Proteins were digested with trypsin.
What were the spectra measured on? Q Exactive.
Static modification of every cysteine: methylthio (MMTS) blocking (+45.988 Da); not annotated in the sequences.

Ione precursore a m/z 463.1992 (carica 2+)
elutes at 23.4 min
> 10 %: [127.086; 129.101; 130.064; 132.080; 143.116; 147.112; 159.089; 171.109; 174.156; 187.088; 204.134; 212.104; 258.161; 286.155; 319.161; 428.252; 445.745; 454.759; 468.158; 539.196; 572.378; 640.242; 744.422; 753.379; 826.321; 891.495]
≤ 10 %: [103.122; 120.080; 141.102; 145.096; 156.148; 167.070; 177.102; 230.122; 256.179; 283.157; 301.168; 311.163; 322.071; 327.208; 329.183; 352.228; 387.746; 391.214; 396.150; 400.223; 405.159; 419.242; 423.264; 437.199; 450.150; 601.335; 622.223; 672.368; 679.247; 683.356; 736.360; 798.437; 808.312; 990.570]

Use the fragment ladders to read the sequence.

With a charge of 2+, the precursor at m/z 463.1992 amounts to 924.384 Da as a neutral molecule.

y ladder, read from the C-terminal end, beginning with water plus a proton (19.018):
y1 147.112: +128.094 = K
y2 204.134: +57.022 = G
y3 319.161: +115.027 = D
y4 468.158: +148.997 = C(+45.99)
y5 539.196: +71.038 = A
y6 640.242: +101.046 = T
y7 826.321: +186.079 = W
From the last y ion to the intact peptide (MH+): 99.07 = V

Assigned peptide VWTACDGK, theoretical mass 924.383 Da.

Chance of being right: 99%
Assignments: y1-H2O = 129.101; y1 = 147.112; imm W = 159.089; y2 = 204.134; a2 = 258.161; b2 = 286.155; y3 = 319.161; y4-H2O = 450.150; y4 = 468.158; y5 = 539.196; y6 = 640.242; y7-H2O = 808.312; y7 = 826.321